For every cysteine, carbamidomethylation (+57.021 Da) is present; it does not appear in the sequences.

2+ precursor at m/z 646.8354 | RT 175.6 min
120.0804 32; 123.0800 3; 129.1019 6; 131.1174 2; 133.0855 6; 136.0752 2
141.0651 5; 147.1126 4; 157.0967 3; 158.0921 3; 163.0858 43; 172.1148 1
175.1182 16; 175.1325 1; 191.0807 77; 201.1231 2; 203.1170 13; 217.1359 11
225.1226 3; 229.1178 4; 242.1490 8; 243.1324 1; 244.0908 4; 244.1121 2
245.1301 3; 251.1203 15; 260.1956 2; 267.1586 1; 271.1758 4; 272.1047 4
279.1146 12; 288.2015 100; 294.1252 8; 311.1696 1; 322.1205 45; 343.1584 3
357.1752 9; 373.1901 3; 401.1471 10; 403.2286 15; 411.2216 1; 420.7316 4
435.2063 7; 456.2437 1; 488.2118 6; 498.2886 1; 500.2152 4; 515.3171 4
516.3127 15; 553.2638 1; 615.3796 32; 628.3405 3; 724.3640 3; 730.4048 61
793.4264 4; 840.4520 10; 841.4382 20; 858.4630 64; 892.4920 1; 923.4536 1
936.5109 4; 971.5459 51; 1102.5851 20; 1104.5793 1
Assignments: 175.1182 is y1 +R, 288.2015 is y2 +L, 403.2286 is y3 +D, 516.3127 is y4 +L, 615.3796 is y5 +V, 730.4048 is y6 +D, 858.4630 is y7 +Q, 971.5459 is y8 +L, 1102.5851 is y9 +M, 191.0807 is b1 +(carb)-F, 322.1205 is b2 +M, 435.2063 is b3 +L, 158.0921 is y1-NH3, 271.1758 is y2-NH3, 840.4520 is y7-H2O, 841.4382 is y7-NH3, 420.7316 is y7-H2O++, 163.0858 is a1, 294.1252 is a2, 201.1231 is internal LD-CO, 217.1359 is internal ML-CO, 229.1178 is internal LD, 242.1490 is internal LQ, 244.0908 is internal QD, 245.1301 is internal ML, 343.1584 is internal QDV, 357.1752 is internal LQD, 373.1901 is internal MLQ, 456.2437 is internal LQDV, 488.2118 is internal MLQD, 120.0804 is F immonium
Top hit: (carb)-FMLQDVLDLR [0.70] / (carb)-FMLQDVIDLR [0.30]

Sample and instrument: Organism: Homo sapiens. Sample conditions: run type: fraction series; strain: HEK293; material: cells; dose: 1 mg peptide; fraction: 01. The enzyme used for digestion was trypsin. The fragments were produced by HCD.